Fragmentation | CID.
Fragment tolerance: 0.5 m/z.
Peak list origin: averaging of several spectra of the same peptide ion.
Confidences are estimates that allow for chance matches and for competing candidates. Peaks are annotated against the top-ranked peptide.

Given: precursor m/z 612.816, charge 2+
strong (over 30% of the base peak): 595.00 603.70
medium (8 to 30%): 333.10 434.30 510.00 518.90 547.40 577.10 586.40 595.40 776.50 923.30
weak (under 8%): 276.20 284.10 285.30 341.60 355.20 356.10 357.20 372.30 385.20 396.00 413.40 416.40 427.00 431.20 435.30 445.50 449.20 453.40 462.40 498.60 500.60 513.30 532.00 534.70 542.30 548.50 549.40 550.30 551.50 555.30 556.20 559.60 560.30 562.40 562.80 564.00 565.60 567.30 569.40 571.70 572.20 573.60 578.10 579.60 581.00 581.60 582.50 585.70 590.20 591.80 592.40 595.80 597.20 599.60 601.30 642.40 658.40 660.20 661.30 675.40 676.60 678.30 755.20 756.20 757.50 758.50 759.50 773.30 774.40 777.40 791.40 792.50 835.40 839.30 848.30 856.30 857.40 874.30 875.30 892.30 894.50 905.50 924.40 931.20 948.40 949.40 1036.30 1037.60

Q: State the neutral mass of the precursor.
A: 1223.617 Da, calculated as (m/z − 1.00728) × 2.

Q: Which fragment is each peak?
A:
276.20  y2 +TR
333.10  y3 +G
434.30  y4 +T
547.40  y5 +L
675.40  y6 +Q
776.50  y7 +T
923.30  y8 +M[Oxidation]
518.90  y9^2 +L
449.20  b4
550.30  b5 +T
678.30  b6 +Q
791.40  b7 +L
905.50  y8-18
510.00  y9-18^2
284.10  b3-18
431.20  b4-18
603.70  parent-18^2
435.30  y4 13C
548.50  y5 13C
676.60  y6 13C
777.40  y7 13C
792.50  b7 13C
924.40  y8 13C

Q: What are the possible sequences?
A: STLM[Oxidation]TQLTGTR, 0.99